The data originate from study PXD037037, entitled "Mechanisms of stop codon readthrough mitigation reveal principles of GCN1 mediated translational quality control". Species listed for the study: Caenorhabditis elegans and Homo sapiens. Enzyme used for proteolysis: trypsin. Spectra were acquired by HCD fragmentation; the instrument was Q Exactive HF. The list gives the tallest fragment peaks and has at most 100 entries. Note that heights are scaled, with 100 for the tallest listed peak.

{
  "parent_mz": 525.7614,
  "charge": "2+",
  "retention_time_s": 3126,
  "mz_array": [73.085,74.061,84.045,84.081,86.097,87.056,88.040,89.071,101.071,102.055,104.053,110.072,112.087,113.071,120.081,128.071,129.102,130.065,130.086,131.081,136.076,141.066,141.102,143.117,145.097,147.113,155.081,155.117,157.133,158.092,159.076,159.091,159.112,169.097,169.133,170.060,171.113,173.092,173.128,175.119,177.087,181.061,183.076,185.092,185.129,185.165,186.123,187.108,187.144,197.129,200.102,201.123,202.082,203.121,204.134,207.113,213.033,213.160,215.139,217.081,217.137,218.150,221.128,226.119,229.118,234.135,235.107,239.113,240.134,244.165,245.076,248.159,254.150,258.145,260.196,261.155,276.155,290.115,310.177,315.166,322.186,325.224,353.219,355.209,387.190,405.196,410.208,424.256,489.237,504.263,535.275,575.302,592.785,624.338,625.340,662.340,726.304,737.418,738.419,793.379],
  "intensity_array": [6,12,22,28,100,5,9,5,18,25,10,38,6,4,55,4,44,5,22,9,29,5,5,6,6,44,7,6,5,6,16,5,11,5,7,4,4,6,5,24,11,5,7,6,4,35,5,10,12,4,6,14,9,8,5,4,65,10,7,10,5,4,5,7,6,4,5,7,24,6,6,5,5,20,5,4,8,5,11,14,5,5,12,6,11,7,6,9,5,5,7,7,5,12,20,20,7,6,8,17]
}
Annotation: 84.045 is immonium E-H2O, 84.081 is immonium K-NH3, 102.055 is immonium E, 104.053 is immonium M, 129.102 is y1-H2O, 130.086 is y1-NH3, 131.081 is a2, 141.066 is b2-H2O, 147.113 is y1, 159.076 is b2, 240.134 is b3-H2O, 258.145 is b3, 276.155 is y2, 387.190 is y3-H2O, 405.196 is y3, 504.263 is y4, 575.302 is y5, 662.340 is y6, 793.379 is y7
Possible peptides:
- ASVMSAVEEK	99%
Modifications: none | Calculated mass: 1049.5063 Da | Precursor mass error: +1.8 ppm | Cleavages seen: 8 of 9 | Precursor neutral mass: 1049.508 Da | Order not shown by the fragments: A1-S2